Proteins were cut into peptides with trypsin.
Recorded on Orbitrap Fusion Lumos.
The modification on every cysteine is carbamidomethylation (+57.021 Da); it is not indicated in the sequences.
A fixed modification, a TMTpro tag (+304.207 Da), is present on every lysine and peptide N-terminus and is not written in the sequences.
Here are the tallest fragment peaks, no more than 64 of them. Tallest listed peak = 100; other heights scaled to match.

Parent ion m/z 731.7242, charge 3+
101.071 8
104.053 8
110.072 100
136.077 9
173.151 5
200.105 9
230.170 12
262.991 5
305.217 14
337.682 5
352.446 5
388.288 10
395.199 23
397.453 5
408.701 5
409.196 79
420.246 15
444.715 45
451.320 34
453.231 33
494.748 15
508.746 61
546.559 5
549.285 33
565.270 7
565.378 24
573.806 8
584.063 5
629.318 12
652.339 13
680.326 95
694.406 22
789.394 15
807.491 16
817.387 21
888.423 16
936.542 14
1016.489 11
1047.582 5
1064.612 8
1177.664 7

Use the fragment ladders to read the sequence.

From precursor m/z 731.7242 and charge 3+, the neutral mass comes to 2192.151 Da.

y ladder (C-terminus first), start = water + proton (19.018):
y1 451.320: +432.302 = K(+304.21)
y3 694.406: +243.086 = a gap that fits D + Q, or E + N, or G + W (order open)
y4 807.491: +113.085 = L/I
y5 936.542: +129.051 = E
Going from the last y ion to the whole peptide (MH+): 1256.62 = a gap of unknown composition

b ions: N-terminus first, starting mass one proton (1.007):
b1 420.246: +419.239 = D with the terminal +304.21
b2 549.285: +129.039 = E
b3 680.326: +131.041 = M
b4 817.387: +137.061 = H
b5 888.423: +71.036 = A
b6 1016.489: +128.066 = Q

The complement of y 936.542 lies 241.13 from b 1016.489: a gap that fits L/I + Q (order open)

Putting the steps together: DEMHAQ(241.13 Da)EL(243.086 Da)K. This is not a full sequence. I and L are not distinguished.

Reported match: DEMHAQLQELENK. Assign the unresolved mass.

241.13: LQ, 241.143 by calculation
243.086: EN, 243.086 by calculation
Its calculated mass is 2192.139 Da, and the precursor gives 2192.151.

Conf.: confident, 99%
Fragment ions:
451.320 → y1 +K
694.406 → y3 +EN
807.491 → y4 +L
936.542 → y5 +E
420.246 → b1 +D
549.285 → b2 +E
680.326 → b3 +M
817.387 → b4 +H
409.196 → b4^2
888.423 → b5 +A
444.715 → b5^2
1016.489 → b6 +Q
508.746 → b6^2
629.318 → b8^2 +LQ
652.339 → a3
789.394 → a4
200.105 → internal AQ
101.071 → Q immonium
104.053 → M immonium
110.072 → H immonium
305.217 → tag ion